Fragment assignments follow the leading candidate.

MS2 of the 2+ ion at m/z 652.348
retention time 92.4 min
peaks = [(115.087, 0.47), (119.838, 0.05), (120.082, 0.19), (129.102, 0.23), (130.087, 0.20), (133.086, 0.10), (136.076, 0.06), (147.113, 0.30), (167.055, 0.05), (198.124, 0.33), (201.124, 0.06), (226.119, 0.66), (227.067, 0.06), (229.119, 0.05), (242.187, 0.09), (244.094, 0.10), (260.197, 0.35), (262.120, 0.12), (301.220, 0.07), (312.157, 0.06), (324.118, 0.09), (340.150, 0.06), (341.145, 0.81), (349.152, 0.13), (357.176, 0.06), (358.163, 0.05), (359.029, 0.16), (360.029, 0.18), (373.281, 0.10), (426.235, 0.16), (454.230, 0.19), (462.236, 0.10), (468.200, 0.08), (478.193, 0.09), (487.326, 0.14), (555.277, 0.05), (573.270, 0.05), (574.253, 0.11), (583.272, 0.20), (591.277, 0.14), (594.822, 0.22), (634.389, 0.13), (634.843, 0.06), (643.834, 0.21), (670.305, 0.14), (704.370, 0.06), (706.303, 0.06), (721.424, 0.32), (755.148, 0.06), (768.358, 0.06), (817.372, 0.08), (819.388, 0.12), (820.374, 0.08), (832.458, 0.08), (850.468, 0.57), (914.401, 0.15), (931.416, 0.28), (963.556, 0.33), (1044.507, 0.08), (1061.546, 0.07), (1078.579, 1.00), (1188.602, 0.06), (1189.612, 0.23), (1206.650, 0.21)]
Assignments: y1 +K at 147.113, y2 +L at 260.197, y3 +I at 373.281, y4 +N at 487.326, y5 +F at 634.389, y6 +S at 721.424, y7 +E at 850.468, y8 +I at 963.556, y9 +D at 1078.579, b2 +PQ at 226.119, b3 +D at 341.145, b4 +I at 454.230, b5 +E at 583.272, b6 +S at 670.305, b7 +F at 817.372, b8 +N at 931.416, b9 +I at 1044.507, y1-H2O at 129.102, y1-NH3 at 130.087, y2-H2O at 242.187, y7-H2O at 832.458, y9-NH3 at 1061.546, y10-NH3 at 1189.612, y10-H2O²⁺ at 594.822, b3-NH3 at 324.118, a2 at 198.124, a4 at 426.235, a5 at 555.277, p-NH3²⁺ at 643.834, int DI-CO at 201.124, int DI at 229.119, int QD at 244.094, int FN at 262.120, int DIE-H2O at 340.150, int SFN at 349.152, int QDI at 357.176, int DIE at 358.163, int SFNI at 462.236, int ESFN at 478.193, Imm-F at 120.082
Best match: PQDIESFNILK
Confidence in the match: 0.99
Chemical formula: C59H94N14O19; Calculated mass: 1302.6820 Da; Matched intensity: 77%; Backbone bonds with an ion: 9 of 10; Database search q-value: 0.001; Source protein: Outer membrane protein (PBR_0332, D8DXY3); Position in protein: 206-216; Cleavage: one end was not made by the enzyme; Order taken from the database: P1-Q2

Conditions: The sample was prepared from Segatella baroniae B14. Sample details: strain: B14; material: cells; medium: M2-B. The proteins had been digested by trypsin. The spectra come from Q Exactive HF, and fragmentation was by HCD.